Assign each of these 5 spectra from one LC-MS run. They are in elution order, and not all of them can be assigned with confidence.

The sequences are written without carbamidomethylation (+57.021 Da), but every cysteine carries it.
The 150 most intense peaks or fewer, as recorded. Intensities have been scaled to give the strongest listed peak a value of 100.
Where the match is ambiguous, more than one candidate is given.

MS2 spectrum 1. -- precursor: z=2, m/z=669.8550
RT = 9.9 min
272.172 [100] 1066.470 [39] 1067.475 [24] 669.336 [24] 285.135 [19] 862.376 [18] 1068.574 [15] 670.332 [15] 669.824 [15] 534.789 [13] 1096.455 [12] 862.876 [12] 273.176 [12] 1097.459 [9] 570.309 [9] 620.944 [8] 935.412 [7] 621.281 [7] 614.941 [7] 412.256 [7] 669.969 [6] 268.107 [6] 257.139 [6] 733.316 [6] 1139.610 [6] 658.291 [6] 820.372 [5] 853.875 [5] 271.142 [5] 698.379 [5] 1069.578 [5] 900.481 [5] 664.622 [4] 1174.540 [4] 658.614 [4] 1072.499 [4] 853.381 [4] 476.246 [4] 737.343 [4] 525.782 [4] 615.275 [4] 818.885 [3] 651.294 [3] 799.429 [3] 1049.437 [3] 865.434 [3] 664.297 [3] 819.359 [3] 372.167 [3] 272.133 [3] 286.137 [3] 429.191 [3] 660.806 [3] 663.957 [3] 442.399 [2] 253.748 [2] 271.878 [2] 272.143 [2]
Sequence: AQAPATTGAASPPAK 0.90
Calculated monoisotopic mass: 1337.6939 Da; Matched intensity: 15%; Precursor neutral mass: 1337.695 Da
What each peak is: 271.142 is b3, 272.143 is b3 isotope, 412.256 is y4, 525.782 is y12-H2O^2+, 534.789 is y12^2+, 570.309 is y13^2+, 698.379 is y8, 799.429 is y9, 900.481 is y10, 1068.574 is y12, 1069.578 is y12 isotope, 1139.610 is y13

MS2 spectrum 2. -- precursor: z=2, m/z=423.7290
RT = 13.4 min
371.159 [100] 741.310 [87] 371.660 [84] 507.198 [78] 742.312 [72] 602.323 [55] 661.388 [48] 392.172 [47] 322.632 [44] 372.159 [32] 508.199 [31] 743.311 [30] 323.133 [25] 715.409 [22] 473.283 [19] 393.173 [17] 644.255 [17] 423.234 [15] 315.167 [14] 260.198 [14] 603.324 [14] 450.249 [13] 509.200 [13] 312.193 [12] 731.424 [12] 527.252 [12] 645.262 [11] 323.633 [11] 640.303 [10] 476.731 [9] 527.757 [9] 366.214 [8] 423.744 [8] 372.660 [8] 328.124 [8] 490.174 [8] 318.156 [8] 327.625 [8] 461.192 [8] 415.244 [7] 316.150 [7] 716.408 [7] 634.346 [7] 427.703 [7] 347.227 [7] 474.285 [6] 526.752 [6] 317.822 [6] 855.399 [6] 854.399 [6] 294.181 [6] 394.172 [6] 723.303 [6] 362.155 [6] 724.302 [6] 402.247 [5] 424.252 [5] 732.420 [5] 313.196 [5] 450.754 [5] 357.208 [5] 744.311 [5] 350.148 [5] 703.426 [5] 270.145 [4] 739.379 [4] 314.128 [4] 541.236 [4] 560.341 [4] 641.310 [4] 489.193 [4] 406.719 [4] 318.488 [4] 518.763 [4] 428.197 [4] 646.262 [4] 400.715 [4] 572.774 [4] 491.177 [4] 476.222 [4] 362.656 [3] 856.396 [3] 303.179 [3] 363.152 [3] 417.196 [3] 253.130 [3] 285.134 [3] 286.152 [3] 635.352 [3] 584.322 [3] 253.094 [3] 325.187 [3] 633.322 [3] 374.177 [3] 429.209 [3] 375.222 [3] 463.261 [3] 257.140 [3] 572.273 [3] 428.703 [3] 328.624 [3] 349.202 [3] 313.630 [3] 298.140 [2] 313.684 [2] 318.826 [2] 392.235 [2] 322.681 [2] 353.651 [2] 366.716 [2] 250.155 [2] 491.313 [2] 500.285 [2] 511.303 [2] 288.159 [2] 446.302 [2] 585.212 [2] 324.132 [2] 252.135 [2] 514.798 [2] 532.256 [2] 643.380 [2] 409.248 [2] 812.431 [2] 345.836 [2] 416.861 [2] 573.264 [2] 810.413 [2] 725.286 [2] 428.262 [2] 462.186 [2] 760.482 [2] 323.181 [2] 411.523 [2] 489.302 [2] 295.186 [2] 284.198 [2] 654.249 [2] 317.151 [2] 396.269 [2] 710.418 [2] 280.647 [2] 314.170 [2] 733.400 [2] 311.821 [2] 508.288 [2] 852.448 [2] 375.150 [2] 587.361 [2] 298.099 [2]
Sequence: MLEAVQR 0.90
Calculated monoisotopic mass: 845.4429 Da; Matched intensity: 10%; Precursor neutral mass: 845.443 Da
What each peak is: 286.152 is y2-NH3, 303.179 is y2, 349.202 is y6-H2O^2+, 374.177 is b3, 402.247 is y3, 473.283 is y4, 474.285 is y4 isotope, 584.322 is y5-H2O, 602.323 is y5, 603.324 is y5 isotope, 715.409 is y6, 716.408 is y6 isotope

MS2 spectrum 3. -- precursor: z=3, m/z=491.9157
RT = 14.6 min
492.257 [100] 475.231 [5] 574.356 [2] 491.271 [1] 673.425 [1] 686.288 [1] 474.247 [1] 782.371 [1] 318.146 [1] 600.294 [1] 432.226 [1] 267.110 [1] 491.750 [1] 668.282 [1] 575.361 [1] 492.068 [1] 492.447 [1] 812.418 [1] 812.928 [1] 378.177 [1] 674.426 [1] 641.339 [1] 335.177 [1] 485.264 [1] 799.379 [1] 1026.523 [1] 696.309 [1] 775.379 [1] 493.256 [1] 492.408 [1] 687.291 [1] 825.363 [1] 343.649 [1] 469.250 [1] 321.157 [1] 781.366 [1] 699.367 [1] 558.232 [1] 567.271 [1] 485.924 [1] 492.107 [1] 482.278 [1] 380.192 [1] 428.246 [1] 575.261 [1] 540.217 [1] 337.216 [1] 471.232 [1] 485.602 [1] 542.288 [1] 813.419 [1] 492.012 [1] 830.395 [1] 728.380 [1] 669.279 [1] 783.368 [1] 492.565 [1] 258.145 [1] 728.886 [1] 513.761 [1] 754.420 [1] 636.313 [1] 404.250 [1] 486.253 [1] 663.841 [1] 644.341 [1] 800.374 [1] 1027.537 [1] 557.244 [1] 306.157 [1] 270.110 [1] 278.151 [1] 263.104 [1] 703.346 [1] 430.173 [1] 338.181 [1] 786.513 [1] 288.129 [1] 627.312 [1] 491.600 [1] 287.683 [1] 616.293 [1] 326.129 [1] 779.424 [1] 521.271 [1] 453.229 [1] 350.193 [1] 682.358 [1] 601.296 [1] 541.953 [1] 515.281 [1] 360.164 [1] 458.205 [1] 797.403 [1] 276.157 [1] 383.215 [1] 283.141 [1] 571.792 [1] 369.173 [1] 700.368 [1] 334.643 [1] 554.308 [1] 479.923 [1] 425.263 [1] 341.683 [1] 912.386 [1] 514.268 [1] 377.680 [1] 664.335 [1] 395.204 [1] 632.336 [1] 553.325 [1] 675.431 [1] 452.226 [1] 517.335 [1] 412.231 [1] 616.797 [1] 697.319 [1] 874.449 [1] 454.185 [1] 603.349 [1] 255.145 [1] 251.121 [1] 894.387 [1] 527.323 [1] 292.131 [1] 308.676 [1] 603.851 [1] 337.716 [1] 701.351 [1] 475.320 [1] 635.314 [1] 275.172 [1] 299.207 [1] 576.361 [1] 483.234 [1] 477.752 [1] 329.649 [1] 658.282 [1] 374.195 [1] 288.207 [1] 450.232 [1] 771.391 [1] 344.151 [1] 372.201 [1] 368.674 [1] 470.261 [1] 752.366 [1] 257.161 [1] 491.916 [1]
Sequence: FDGKPVMVMGHQK 0.90
Calculated monoisotopic mass: 1472.7268 Da; Matched intensity: 4%; Precursor neutral mass: 1472.725 Da
What each peak is: 257.161 is y2-H2O, 258.145 is y2-NH3, 263.104 is b2, 275.172 is y2, 292.131 is a3, 395.204 is y3-NH3, 412.231 is y3, 452.226 is y4-NH3, 469.250 is y4, 491.916 is parent^3+, 513.761 is y9^2+, 600.294 is y5, 601.296 is y5 isotope, 627.312 is b6-NH3, 644.341 is b6, 663.841 is y12^2+, 699.367 is y6, 700.368 is y6 isotope, 775.379 is b7, 830.395 is y7, 874.449 is b8, 1026.523 is y9
Probably mixed in: EHYQQLVGLKEK [z=3] - 267.110 is b2, 276.157 is y2, 404.250 is y3, 430.173 is b3, 517.335 is y4, 558.232 is b4, 574.356 is y5, 673.425 is y6, 686.288 is b5, 786.513 is y7, 799.379 is b6

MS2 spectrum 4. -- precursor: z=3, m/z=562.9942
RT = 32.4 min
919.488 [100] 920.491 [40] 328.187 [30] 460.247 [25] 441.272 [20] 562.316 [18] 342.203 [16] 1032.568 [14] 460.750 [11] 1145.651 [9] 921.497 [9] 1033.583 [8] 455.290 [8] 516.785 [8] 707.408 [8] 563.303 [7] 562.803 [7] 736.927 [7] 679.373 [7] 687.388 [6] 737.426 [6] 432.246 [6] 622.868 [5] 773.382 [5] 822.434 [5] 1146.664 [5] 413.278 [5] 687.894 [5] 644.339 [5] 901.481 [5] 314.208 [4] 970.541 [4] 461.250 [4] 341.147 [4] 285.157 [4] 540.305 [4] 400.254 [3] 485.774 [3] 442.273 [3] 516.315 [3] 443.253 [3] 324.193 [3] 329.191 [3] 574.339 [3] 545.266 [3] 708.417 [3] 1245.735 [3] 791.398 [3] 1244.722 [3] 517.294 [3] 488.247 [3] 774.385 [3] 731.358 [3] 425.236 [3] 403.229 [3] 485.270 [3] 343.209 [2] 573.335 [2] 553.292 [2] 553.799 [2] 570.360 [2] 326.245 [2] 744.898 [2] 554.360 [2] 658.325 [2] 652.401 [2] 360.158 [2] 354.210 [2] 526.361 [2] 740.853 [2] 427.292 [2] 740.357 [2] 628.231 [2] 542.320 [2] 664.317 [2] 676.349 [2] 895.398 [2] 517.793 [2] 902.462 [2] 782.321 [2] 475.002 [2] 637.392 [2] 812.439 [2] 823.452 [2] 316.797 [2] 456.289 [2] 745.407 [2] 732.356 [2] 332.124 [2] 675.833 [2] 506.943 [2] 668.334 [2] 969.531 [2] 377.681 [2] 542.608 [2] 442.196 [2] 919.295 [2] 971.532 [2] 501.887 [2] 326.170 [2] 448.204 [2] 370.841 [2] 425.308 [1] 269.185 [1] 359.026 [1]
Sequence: TIVEVLIPDFKGVEK 0.99
Calculated monoisotopic mass: 1685.9604 Da; Matched intensity: 67%; Precursor neutral mass: 1685.961 Da
What each peak is: 314.208 is b3, 324.193 is internal-IVE-H2O, 326.170 is internal-IPD, 326.245 is internal-VLI, 328.187 is internal-VEV, 329.191 is internal-VEV isotope, 342.203 is internal-IVE, 343.209 is internal-IVE isotope, 354.210 is y6^2+, 360.158 is internal-PDF, 425.236 is b4-H2O, 432.246 is y4, 441.272 is internal-IVEV, 442.273 is internal-IVEV isotope, 443.253 is b4, 460.247 is y8^2+, 460.750 is y8^2+ isotope, 461.250 is y8^2+ 2nd isotope, 488.247 is internal-PDFK, 516.785 is y9^2+, 542.320 is b5, 573.335 is y10^2+, 622.868 is y11^2+, 637.392 is b6-H2O, 644.339 is internal-PDFKGV, 687.388 is y12^2+, 687.894 is y12^2+ isotope, 707.408 is y6, 708.417 is y6 isotope, 736.927 is y13^2+, 737.426 is y13^2+ isotope, 822.434 is y7, 901.481 is y8-H2O, 902.462 is y8-NH3, 919.488 is y8, 920.491 is y8 isotope, 921.497 is y8 2nd isotope, 1032.568 is y9, 1145.651 is y10, 1244.722 is y11, 1245.735 is y11 isotope

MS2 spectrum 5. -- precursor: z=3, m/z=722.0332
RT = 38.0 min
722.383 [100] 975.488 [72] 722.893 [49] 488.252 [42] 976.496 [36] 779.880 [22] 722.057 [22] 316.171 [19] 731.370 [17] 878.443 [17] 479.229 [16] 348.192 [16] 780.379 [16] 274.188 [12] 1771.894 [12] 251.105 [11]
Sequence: FLSDALTGAEAIPFLNAEER 0.60; alternatively none of these 0.40
Precursor neutral mass: 2163.078 Da
What each peak is: 348.192 is b3, 488.252 is y8^2+, 731.370 is y6, 878.443 is y7, 975.488 is y8, 976.496 is y8 isotope

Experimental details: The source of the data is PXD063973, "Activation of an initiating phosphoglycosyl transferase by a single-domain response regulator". The sample was sourced from Myxococcus xanthus DK 1622. The sample: strain: DK1622 background; material: cells. Enzyme: trypsin. Spectra were acquired by HCD fragmentation; the instrument was Orbitrap Exploris 480.